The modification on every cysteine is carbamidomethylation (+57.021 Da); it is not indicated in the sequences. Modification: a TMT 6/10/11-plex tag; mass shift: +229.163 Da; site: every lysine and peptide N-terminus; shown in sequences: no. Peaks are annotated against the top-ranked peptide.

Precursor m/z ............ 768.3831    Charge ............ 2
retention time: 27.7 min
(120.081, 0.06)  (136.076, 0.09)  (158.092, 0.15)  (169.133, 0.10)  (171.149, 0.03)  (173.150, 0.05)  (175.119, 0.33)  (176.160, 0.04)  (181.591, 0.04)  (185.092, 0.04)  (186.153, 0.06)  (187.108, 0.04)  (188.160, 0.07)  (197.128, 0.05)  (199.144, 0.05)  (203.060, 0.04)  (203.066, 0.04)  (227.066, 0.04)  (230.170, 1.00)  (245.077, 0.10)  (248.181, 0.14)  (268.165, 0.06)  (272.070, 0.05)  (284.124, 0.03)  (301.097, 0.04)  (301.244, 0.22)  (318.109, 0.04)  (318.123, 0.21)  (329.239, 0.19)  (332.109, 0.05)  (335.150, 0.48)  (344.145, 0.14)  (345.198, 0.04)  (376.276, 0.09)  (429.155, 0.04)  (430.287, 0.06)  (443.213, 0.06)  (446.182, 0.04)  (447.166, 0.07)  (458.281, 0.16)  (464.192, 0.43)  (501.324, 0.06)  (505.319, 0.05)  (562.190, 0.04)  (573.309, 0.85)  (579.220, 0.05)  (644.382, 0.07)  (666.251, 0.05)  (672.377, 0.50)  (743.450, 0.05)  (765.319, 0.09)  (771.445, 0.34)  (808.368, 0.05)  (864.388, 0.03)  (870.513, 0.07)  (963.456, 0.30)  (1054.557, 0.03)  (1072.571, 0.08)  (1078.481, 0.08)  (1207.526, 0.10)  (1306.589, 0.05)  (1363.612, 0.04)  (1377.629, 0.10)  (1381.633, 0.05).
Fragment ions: 175.119 = y1 +R; 335.150 = y2 +C; 464.192 = y3 +E; 579.220 = y4 +D; 666.251 = y5 +S; 765.319 = y6 +V; 864.388 = y7 +V; 963.456 = y8 +V; 1078.481 = y9 +D; 1207.526 = y10 +E; 329.239 = b1 +V; 458.281 = b2 +E; 573.309 = b3 +D; 672.377 = b4 +V; 771.445 = b5 +V; 870.513 = b6 +V; 1072.571 = b8 +SD; 158.092 = y1-NH3; 318.123 = y2-NH3; 446.182 = y3-H2O; 447.166 = y3-NH3; 562.190 = y4-NH3; 1054.557 = b8-H2O; 301.244 = a1; 430.287 = a2; 644.382 = a4; 743.450 = a5; 171.149 = VV-CO internal; 187.108 = VS internal; 199.144 = VV internal; 203.066 = SD internal; 227.066 = ED-H2O internal; 245.077 = ED internal; 332.109 = SDE internal; 344.145 = EDV internal; 443.213 = EDVV internal; 230.170 = whole tag
Best match: VEDVVVSDECR
P(correct): 0.99
PTMs: only the fixed ones; Monoisotopic mass: 1534.7500 Da; Mass error: +1.1 ppm; Explained intensity: 81%; Bond coverage: 10 of 10; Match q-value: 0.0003; Observed mass: 1534.752 Da

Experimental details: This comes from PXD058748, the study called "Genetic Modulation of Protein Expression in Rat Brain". organism=Rattus norvegicus. Sample details: material: whole brain. The sample was digested using trypsin. Fragmentation was carried out by HCD, with Orbitrap Fusion as the instrument.